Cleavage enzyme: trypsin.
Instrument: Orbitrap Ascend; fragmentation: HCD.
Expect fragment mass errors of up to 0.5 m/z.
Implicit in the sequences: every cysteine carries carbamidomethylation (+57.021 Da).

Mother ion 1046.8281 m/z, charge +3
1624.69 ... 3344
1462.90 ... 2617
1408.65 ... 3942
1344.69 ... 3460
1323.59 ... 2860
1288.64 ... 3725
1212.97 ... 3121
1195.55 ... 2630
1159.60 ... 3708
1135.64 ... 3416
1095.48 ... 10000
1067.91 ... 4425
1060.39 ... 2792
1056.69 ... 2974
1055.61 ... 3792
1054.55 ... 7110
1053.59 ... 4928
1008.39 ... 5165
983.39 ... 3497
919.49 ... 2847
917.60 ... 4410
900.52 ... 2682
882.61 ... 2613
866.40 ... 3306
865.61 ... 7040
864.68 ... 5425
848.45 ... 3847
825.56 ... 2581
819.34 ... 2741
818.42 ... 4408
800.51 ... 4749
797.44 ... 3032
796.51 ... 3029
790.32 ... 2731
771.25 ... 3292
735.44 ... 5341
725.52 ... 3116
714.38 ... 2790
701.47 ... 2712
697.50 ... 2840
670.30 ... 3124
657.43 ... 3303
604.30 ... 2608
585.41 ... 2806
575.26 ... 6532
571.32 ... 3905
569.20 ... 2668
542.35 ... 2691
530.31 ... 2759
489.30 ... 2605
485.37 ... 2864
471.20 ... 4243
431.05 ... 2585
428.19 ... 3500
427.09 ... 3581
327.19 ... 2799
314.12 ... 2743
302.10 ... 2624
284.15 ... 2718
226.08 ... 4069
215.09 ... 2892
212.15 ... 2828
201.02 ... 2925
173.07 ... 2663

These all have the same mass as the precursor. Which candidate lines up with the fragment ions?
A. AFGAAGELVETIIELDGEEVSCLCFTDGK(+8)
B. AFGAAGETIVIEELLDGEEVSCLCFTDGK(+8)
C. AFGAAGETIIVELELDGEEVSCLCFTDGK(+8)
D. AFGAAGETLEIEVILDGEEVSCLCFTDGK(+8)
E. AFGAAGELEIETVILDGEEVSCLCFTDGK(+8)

Which one? B, AFGAAGETIVIEELLDGEEVSCLCFTDGK(+8).

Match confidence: 0.99
Labelled peaks:
  212.15 y2
  327.19 y3
  428.19 y4
  215.09 y4++
  575.26 y5
  735.44 y6
  848.45 y7
  1008.39 y8
  1095.48 y9
  1323.59 y11
  1624.69 y14
  604.30 b7
  818.42 b9
  1159.60 b12
  1288.64 b13
  701.47 b14++
  201.02 b2-H2O
  790.32 a9
  819.34 b9 M+1